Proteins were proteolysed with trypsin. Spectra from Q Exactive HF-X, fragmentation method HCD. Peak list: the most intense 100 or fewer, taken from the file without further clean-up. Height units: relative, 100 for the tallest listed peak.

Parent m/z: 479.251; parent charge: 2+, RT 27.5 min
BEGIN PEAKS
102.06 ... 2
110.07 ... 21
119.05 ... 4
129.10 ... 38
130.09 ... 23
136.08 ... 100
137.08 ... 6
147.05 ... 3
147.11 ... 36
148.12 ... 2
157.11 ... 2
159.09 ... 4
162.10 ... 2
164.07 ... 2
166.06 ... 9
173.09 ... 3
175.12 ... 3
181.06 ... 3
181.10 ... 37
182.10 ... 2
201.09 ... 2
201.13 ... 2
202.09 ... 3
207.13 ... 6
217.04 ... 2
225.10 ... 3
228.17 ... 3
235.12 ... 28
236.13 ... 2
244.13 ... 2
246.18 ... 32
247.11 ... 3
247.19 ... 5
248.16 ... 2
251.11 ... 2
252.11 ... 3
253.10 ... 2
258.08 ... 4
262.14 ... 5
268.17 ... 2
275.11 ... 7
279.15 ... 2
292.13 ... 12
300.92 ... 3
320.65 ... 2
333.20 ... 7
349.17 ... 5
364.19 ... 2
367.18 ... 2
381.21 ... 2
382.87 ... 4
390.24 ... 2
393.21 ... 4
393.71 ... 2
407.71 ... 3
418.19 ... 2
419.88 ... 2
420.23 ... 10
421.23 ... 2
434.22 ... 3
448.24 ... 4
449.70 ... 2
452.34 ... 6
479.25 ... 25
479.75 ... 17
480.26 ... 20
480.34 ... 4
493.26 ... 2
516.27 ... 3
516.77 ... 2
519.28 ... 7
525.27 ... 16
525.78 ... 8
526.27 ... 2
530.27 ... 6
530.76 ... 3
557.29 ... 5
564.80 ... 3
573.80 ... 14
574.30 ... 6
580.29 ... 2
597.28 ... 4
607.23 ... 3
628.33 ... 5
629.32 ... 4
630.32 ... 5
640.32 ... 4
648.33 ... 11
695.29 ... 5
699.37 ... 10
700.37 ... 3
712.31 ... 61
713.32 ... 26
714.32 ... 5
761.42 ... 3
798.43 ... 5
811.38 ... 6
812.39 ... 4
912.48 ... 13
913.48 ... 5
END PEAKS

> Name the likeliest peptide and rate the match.
- RGYGYDVK [probable, 90%]

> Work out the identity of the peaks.
- y1-H2O, 129.10
- y1-NH3, 130.09
- imm. Y, 136.08
- imm. Y iso1, 137.08
- y1, 147.11
- y1 iso1, 148.12
- y2-H2O, 228.17
- y2, 246.18
- y2 iso1, 247.19
- b4, 434.22
- precursor++, 479.25
- precursor++ iso1, 479.75
- b5, 597.28
- b6-NH3, 695.29
- b6, 712.31
- b6 iso1, 713.32
- b6 iso2, 714.32
- b7, 811.38
- b7 iso1, 812.39

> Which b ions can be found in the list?
b4, b5, b6 and b7.

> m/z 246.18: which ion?
m/z 246.18 = y2; the last 2 residues (VK), charge 1+.

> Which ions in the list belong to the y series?
y1 and y2.

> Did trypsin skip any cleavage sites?
missed=1; after R1.